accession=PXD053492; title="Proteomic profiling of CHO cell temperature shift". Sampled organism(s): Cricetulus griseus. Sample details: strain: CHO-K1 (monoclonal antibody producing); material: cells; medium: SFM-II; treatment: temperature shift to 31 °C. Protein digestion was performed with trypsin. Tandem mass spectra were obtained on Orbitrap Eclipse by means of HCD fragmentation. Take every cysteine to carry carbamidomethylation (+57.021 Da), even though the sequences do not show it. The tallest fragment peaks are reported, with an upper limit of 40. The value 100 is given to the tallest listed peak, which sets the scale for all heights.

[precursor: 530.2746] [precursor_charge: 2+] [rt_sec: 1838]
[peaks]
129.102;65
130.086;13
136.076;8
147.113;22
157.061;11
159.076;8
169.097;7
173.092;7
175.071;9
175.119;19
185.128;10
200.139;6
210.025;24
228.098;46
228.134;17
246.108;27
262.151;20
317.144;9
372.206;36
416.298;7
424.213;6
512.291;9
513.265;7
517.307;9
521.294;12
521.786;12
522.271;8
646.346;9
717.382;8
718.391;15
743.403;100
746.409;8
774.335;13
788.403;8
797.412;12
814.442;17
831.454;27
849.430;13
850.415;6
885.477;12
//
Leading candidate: SSAAPETLQR
Match probability: 99%
Close rivals: none in contention
Elemental formula: C43H74N14O17 | Monoisotopic mass: 1058.5356 Da | Backbone bonds with an ion: 6 of 9 | Neutral mass: 1058.535 Da
Fragment matches:
| m/z | ion |
|---|---|
| 175.12 | y1 |
| 517.31 | y4 |
| 646.35 | y5 |
| 743.40 | y6 |
| 372.21 | y6^2+ |
| 814.44 | y7 |
| 885.48 | y8 |
| 175.07 | b2 |
| 246.11 | b3 |
| 317.14 | b4 |
| 797.41 | y7-NH3 |
| 157.06 | b2-H2O |
| 228.10 | b3-H2O |
| 159.08 | int(SA) |
| 169.10 | int(AP) |